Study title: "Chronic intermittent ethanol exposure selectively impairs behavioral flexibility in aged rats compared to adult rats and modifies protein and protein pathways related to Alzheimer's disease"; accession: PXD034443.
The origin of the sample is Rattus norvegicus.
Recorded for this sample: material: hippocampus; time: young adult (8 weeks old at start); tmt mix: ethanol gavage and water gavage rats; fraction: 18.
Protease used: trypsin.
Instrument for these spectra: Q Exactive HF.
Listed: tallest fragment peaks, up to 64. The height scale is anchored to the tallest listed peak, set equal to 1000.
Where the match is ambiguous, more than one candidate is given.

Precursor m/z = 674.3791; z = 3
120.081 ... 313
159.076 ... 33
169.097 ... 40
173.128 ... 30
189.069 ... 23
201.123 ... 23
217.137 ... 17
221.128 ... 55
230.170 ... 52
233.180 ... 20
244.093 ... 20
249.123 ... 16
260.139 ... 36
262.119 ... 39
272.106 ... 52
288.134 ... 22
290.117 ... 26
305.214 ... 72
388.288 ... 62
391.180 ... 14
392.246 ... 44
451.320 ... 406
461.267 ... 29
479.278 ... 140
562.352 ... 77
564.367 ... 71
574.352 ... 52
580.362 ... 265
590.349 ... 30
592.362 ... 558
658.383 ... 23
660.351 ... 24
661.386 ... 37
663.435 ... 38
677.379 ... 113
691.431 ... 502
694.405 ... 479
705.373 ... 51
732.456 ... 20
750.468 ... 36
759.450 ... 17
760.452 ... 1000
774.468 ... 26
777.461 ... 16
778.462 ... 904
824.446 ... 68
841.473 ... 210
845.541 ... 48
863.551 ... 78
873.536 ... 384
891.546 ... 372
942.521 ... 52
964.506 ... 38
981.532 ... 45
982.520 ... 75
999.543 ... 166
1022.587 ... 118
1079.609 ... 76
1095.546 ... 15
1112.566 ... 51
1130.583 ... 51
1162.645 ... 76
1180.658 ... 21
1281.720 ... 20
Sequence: (tmtpro)-SSLVSLMGTFNEK(tmtpro)
Reliability: 99%
Mods: a TMTpro tag on the N-terminus and a TMTpro tag on K13
Formula: C77[13C]14H151N17[15N]4O27S
Error: -0.3 ppm
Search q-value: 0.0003
Residues the ladder does not order: none
Fragment assignments: 451.320 y1+ +K(tmtpro), 580.362 y2+ +E, 694.405 y3+ +N, 841.473 y4+ +F, 942.521 y5+ +T, 999.543 y6+ +G, 1130.583 y7+ +M, 392.246 b1+ +(tmtpro)-S, 479.278 b2+ +S, 592.362 b3+ +L, 691.431 b4+ +V, 778.462 b5+ +S, 891.546 b6+ +L, 1022.587 b7+ +M, 1079.609 b8+ +G, 1180.658 b9+ +T, 562.352 y2-H2O+, 677.379 y3-NH3+, 824.446 y4-NH3+, 981.532 y6-H2O+, 982.520 y6-NH3+, 1112.566 y7-H2O+, 461.267 b2-H2O+, 574.352 b3-H2O+, 760.452 b5-H2O+, 873.536 b6-H2O+, 1162.645 b9-H2O+, 564.367 a3+, 663.435 a4+, 750.468 a5+, 863.551 a6+, 159.076 internal GT, 173.128 internal SL-CO, 189.069 internal MG, 201.123 internal SL, 221.128 internal TF-CO, 244.093 internal NE, 249.123 internal TF, 262.119 internal FN, 272.106 internal MGT-H2O, 290.117 internal MGT, 120.081 Imm-F, 305.214 cleaved tag